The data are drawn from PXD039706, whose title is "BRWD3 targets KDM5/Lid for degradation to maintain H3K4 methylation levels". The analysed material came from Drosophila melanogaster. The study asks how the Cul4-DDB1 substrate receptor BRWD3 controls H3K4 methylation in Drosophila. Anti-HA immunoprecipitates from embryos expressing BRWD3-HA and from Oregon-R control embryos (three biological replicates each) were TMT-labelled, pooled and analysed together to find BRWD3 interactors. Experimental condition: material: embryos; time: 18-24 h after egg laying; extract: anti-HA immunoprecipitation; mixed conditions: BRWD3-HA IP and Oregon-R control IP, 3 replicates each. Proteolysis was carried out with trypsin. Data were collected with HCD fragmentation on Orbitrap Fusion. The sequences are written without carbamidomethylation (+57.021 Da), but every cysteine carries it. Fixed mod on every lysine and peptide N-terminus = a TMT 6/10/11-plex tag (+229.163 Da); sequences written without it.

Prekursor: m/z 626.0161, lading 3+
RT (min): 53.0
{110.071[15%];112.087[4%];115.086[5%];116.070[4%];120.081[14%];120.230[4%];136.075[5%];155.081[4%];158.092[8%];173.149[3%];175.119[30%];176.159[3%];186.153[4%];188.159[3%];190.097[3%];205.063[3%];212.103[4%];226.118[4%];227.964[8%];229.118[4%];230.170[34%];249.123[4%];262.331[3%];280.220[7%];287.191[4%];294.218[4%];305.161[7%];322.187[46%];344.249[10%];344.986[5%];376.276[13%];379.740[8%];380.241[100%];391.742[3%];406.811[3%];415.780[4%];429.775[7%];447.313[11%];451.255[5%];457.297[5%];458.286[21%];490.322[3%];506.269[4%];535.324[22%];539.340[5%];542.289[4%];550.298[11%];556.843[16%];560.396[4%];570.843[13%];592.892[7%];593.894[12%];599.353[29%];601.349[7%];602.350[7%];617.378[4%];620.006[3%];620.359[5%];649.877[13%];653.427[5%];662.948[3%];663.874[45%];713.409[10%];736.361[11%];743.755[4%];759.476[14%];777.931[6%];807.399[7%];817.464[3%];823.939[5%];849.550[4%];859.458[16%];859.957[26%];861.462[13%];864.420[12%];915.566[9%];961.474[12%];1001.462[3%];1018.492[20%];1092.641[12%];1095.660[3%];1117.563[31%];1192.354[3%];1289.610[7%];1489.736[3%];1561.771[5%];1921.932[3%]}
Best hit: KGDVGPGAGEVEFR [high, 99%]
PTMs: only the fixed ones | Elemental formula: C77[13C]8H136N20[15N]2O25 | Calculated monoisotopic mass: 1875.0256 Da | Precursor error: +0.5 ppm | Matched intensity: 62% | Precursor neutral mass: 1875.026 Da | Residues the ladder does not order: G2-D3
Labelled peaks: y1 175.12, y2 322.19, y3++ 226.12, y4 550.30, y6 736.36, y7 807.40, y8 864.42, y9 961.47, y10 1018.49, y11 1117.56, y13 1289.61, b1++ 294.22, b3 759.48, b3++ 380.24, b4++ 429.78, b5 915.57, b5++ 458.29, b7++ 535.32, b8++ 570.84, b9++ 599.35, b10++ 663.87, b11++ 713.41, b12++ 777.93, y1-NH3 158.09, y2-NH3 305.16, y10-NH3 1001.46, prec-H2O+++ 620.01, internal-GP 155.08, internal-GPG 212.10, internal-EV 229.12, immonium R-NH3 112.09, immonium F 120.08, cleaved tag 230.17